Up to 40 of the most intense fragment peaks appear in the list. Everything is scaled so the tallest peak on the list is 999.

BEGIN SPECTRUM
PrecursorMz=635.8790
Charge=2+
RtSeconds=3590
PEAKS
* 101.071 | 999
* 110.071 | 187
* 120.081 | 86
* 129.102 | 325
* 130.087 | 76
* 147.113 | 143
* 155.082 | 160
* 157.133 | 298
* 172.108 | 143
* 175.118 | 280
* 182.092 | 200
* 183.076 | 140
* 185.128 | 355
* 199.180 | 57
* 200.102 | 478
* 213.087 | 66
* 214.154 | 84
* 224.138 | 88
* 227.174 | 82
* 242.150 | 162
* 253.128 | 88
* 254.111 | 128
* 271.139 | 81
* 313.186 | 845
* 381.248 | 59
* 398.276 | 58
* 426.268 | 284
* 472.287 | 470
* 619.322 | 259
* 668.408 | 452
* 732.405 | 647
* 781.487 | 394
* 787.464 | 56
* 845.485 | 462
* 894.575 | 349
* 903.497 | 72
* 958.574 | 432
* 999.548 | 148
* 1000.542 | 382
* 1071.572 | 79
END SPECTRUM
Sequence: IAQLIIM(ox)PVTR - 99%
Mods: oxidation on M7 | Elemental formula: C57H103N15O15S | Calculated monoisotopic mass: 1269.7479 Da | Error: -3.5 ppm | Share of listed intensity explained: 75% | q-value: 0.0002 | Order taken from the database: I1-A2, P8-T10
Assigned peaks: imm. Q (101.07) | b3+ (313.19) | y6+ (732.41) | AQ internal (200.10) | y4+ (472.29) | y7+ (845.49) | y6-CH4SO+ (668.41) | y8+ (958.57) | y7-CH4SO+ (781.49) | b2+ (185.13) | y8-CH4SO+ (894.58) | a2+ (157.13) | b4+ (426.27) | y1+ (175.12) | y5+ (619.32) | QL internal (242.15) | AQ-CO internal (172.11) | QL-CO internal (214.15) | LI internal (227.17) | a4+ (398.28) | LI-CO internal (199.18)

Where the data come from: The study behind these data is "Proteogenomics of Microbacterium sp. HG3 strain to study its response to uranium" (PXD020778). The sample is from Microbacterium sp. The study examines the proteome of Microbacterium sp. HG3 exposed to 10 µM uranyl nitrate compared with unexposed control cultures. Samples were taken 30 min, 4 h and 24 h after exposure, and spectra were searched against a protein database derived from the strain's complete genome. Recorded for this sample: strain: HG3. enzyme=trypsin. Spectra from Q Exactive HF.